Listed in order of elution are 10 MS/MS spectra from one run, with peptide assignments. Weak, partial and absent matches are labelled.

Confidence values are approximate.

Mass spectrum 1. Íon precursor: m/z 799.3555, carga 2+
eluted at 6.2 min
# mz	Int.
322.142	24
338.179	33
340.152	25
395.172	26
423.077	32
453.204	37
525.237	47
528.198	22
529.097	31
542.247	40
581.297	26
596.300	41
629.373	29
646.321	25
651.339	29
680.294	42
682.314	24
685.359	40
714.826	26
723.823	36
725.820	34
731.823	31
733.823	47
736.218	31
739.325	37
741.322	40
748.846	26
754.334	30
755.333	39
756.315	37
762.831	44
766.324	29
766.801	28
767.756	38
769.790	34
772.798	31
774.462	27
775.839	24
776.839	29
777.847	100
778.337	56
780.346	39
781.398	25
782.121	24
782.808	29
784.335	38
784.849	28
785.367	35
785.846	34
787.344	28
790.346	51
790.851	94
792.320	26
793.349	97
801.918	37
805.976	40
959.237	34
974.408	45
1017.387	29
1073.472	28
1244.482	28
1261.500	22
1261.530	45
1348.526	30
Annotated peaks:
338.179 y2
453.204 y3
581.297 y4
974.408 y7
1073.472 y8
525.237 b5
790.346 prec-H2O^2
790.851 prec-NH3^2
First choice: THTGQVYDDKDYR
Conf.: medium
Other candidates: none found

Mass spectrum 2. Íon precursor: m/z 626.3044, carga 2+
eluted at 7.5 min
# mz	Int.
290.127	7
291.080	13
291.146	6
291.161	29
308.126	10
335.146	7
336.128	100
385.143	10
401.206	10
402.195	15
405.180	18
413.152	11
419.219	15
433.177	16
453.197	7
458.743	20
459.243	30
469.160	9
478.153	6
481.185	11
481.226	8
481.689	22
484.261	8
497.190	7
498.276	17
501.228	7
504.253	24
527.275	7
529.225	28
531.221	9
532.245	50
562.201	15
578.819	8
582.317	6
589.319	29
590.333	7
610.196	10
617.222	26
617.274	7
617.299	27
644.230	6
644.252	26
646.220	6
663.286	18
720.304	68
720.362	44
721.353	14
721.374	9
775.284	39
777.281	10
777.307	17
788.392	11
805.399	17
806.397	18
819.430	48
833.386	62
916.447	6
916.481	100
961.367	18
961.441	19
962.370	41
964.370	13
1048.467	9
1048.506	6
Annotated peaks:
291.161 y3
419.219 y4
589.319 y6
720.362 y7
819.430 y8
916.481 y9
458.743 y9^2
527.275 y10^2
336.128 b3
433.177 b4
532.245 b5
663.286 b6
720.304 b7
833.386 b8
961.441 b9
481.226 b9^2
1048.467 b10
401.206 y4-H2O
402.195 y4-NH3
405.180 a4
504.253 a5
617.299 prec-H2O^2
First choice: T(-h2o)DHPVMGIQSGK
Conf.: low
Other candidates: TD(-h2o)HPVMGIQSGK [very low]
These differ only in where the modification sits.

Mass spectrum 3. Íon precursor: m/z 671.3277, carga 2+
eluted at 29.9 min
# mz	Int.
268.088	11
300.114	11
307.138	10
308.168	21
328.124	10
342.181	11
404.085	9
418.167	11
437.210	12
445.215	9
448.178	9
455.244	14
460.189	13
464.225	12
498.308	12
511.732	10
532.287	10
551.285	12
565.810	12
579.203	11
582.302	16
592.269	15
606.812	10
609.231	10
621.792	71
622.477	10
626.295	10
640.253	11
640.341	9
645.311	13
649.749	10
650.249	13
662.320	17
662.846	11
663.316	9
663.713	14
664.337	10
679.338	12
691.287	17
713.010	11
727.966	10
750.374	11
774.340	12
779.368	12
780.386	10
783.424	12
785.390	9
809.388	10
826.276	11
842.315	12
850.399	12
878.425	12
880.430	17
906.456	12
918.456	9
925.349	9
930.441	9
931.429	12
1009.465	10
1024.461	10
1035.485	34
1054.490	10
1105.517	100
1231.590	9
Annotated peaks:
464.225 y3
663.316 y5
1105.517 y9
621.792 y10^2
308.168 b3
437.210 b4
679.338 b6
750.374 b7
878.425 b8
1009.465 b9
662.320 prec-H2O^2
First choice: VHAEELAQMWK
Conf.: high
Other candidates: none found

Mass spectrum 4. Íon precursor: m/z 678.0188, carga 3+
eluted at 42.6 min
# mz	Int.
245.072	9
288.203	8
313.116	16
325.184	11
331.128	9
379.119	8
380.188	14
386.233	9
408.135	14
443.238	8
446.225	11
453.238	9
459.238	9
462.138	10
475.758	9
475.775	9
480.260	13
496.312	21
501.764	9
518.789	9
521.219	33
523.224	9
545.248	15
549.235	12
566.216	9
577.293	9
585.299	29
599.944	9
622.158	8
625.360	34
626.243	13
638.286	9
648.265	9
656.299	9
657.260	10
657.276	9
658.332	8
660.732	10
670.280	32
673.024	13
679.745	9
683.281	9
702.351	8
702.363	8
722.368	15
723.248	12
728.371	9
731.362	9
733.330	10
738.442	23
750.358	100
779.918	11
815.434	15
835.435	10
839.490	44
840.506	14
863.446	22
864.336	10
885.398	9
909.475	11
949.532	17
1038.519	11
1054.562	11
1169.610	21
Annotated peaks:
625.360 y5
738.442 y6
839.490 y7
1169.610 y10
779.918 y13^2
750.358 b6
863.446 b7
949.532 y8-H2O
518.789 y9-H2O^2
835.435 y14-H2O^2
733.330 b6-NH3
722.368 a6
380.188 int. IEH
408.135 int. DEY
521.219 int. DEYL
First choice: TKDEYLIN(deam)SQTIEHIVK
Conf.: fairly high
Other candidates: TKDEYLINSQ(deam)TIEHIVK [very low]
These differ only in where the modification sits.

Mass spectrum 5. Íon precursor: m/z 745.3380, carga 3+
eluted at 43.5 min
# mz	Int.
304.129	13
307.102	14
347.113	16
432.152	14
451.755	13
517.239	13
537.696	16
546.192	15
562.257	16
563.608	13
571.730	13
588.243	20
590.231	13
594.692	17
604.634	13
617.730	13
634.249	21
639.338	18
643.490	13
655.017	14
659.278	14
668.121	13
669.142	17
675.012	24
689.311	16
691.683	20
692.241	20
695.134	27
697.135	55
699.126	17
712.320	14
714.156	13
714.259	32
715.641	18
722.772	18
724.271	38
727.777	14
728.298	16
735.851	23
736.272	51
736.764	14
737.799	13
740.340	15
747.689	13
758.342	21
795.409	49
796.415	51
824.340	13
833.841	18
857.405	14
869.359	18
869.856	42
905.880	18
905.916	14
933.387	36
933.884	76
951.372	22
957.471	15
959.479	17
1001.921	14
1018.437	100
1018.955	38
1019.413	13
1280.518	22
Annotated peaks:
562.257 y4
951.372 y7
689.311 y11^2
833.841 y13^2
869.359 y14^2
933.387 y16^2
1018.437 y18^2
712.320 y19^3
857.405 b9
933.884 y16^2 13C
First choice: VVGLGAAC(cam)EVAQQEMEYDHK
Conf.: fairly high
Other candidates: none found

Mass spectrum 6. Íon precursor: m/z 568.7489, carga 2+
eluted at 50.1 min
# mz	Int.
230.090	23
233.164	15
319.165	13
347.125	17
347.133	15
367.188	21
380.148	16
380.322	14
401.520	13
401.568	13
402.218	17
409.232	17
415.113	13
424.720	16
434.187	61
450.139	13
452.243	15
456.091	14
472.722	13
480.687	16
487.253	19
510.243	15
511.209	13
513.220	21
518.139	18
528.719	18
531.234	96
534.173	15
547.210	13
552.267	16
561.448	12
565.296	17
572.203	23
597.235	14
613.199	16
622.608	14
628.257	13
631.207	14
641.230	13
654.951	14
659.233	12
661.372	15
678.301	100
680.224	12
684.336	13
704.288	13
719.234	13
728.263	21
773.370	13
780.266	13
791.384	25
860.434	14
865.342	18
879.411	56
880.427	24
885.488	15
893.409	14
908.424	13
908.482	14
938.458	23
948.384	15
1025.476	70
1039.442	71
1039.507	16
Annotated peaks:
565.296 y5
879.411 y8
1039.442 y9
572.203 b5
659.233 b6
511.209 y9-H2O^2
641.230 b6-H2O
728.263 b7-H2O
230.090 a2
First choice: PC(cam)ADQSSFPK
Conf.: low
Other candidates: none found

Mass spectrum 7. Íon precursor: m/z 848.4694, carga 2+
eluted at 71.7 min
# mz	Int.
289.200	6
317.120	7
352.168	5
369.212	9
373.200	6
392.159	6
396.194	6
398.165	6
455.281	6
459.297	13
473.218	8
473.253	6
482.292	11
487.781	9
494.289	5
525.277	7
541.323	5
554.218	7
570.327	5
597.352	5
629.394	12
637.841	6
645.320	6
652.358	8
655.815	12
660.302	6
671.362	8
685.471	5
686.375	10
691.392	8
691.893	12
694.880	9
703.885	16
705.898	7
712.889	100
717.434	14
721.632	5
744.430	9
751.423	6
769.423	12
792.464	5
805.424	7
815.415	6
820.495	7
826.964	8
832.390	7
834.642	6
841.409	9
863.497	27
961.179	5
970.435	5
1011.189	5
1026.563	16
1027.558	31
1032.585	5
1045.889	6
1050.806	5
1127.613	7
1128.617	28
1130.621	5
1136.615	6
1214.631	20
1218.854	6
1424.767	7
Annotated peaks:
459.297 y3
629.394 y5
863.497 y7
1026.563 y8
1127.613 y9
1214.631 y10
1424.767 y12
712.889 y12^2
769.423 y13^2
369.212 b4
482.292 b5
703.885 y12-H2O^2
652.358 b7-H2O
815.415 b8-H2O
398.165 int. YFS
First choice: TGLPLSTYFSAVK(carb)LR
Conf.: fairly high
Other candidates: none found

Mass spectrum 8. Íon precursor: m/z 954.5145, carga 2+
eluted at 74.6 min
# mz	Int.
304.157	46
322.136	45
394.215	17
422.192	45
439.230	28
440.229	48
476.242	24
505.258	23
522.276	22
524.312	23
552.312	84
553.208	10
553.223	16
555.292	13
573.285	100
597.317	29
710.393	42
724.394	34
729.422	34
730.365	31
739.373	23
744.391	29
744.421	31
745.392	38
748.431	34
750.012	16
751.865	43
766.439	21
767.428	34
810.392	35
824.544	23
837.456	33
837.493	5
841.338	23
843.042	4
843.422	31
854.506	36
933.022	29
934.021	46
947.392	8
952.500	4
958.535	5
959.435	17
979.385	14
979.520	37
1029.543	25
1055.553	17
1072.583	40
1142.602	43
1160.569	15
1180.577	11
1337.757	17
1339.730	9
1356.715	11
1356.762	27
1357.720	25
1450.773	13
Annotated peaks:
573.285 y5
744.391 y6
1142.602 y10
1356.762 y12
439.230 b5
552.312 b6
766.439 b8
837.493 b9
952.500 b10
1450.773 b14
555.292 y5-H2O
1339.730 y12-NH3
422.192 b5-NH3
748.431 b8-H2O
524.312 a6
First choice: GGPNIITLADIVK(carb)DPVSR
Conf.: low
Other candidates: none found

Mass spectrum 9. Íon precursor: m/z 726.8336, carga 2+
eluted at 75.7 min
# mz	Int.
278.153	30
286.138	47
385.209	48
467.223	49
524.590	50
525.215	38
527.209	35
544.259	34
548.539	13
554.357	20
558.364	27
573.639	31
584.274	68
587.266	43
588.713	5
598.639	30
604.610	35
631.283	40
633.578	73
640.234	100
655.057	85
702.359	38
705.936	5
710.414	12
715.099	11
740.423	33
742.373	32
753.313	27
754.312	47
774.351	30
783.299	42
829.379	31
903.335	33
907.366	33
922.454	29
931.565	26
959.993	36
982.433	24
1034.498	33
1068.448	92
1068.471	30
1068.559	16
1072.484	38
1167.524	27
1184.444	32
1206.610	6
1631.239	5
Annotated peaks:
278.153 y2
525.215 y4
640.234 y5
753.313 y6
1068.471 y9
1167.524 y10
584.274 y10^2
286.138 b2
385.209 b3
587.266 b5
First choice: (carb)-EIVSDLIDSC(cam)MK
Conf.: fairly high
Other candidates: none found

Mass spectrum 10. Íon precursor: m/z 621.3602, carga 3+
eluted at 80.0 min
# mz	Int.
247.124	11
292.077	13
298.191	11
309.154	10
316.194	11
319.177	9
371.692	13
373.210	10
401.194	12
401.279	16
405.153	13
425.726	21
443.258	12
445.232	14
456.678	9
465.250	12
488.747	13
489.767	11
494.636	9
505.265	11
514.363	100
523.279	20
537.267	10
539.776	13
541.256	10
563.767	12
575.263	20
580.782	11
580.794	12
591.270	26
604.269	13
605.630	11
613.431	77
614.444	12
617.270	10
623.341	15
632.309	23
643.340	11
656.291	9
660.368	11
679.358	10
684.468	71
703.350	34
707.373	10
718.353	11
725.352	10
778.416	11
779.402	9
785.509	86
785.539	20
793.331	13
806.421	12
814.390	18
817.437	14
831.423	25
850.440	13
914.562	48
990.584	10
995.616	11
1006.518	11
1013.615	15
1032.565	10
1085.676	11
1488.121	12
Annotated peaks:
401.279 y3
514.363 y4
613.431 y5
684.468 y6
785.539 y7
914.562 y8
1013.615 y9
778.416 b6
995.616 y9-H2O
831.423 b7-H2O
580.794 b10-H2O^2
443.258 int. K(carb)TAV
First choice: LQTYK(carb)TAVETAVLLLR
Conf.: low
Other candidates: none found

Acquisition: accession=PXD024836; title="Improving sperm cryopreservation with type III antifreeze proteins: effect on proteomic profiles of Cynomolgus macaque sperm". The sample: organism: Macaca fascicularis; material: sperm. The enzyme used for digestion was trypsin. MS used: timsTOF Pro.